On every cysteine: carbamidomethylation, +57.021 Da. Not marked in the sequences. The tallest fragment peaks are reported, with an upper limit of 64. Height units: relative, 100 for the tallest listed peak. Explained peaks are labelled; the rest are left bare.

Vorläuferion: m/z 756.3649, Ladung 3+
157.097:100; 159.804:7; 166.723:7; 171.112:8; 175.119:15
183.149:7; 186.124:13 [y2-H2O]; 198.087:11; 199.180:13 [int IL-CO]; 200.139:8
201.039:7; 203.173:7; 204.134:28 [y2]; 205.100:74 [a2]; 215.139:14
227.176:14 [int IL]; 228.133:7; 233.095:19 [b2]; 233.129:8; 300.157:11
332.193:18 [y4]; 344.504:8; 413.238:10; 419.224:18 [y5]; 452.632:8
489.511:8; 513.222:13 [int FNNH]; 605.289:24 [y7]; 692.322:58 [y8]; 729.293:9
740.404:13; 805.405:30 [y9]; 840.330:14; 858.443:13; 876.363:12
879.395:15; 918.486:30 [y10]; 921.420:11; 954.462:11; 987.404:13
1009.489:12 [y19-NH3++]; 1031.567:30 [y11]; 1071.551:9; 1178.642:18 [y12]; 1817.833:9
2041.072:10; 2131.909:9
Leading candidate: TMQSEFNNHFILISGESGAGK
Probability correct: 99%
Next best: none
Modified residues: none
Molecular formula: C98H151N27O33S
Precursor mass error: +1.8 ppm
Bonds covered: 10 of 20
Species: Dicentrarchus labrax
Observed mass: 2266.073 Da

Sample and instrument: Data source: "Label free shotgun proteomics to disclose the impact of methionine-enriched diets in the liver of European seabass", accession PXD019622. The analysed material came from Dicentrarchus labrax. Sample details: material: liver; time: 85 days of feeding. The digesting enzyme was trypsin. Instrument of acquisition: Q Exactive.